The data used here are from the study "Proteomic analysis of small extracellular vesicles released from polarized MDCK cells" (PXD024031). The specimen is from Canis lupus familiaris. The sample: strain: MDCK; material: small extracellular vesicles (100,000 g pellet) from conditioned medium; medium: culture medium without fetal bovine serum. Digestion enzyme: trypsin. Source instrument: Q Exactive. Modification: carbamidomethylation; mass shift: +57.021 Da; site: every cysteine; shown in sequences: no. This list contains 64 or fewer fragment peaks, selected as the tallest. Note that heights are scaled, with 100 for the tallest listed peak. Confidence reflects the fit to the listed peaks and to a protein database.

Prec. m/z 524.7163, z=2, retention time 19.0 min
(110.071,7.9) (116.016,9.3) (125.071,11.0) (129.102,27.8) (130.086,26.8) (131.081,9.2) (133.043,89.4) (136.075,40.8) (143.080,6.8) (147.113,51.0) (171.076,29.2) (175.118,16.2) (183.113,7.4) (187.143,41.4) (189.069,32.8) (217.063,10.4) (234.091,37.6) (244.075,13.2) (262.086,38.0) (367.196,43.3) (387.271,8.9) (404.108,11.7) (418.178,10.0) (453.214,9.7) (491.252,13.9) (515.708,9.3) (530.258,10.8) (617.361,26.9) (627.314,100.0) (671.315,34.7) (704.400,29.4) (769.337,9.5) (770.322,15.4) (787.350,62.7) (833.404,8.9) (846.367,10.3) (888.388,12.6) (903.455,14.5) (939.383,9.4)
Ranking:
  CTCPYGYK	very strong
Chemical formula: C45H65N11O14S2; Theoretical neutral mass: 1047.4154 Da; Error: +2.5 ppm; Cleavages seen: 6 of 7; Observed mass: 1047.418 Da
Peaks accounted for:
y1 +K	147.113
y3 +GY	367.196
y4 +Y	530.258
y5 +P	627.314
y6 +C	787.350
y7 +T	888.388
b2 +CT	262.086
y1-18	129.102
y1-17	130.086
y6-17	770.322
b2-18	244.075
b3-18	404.108
a1	133.043
a2	234.091
precursor-18^2+	515.708
imm Y	136.075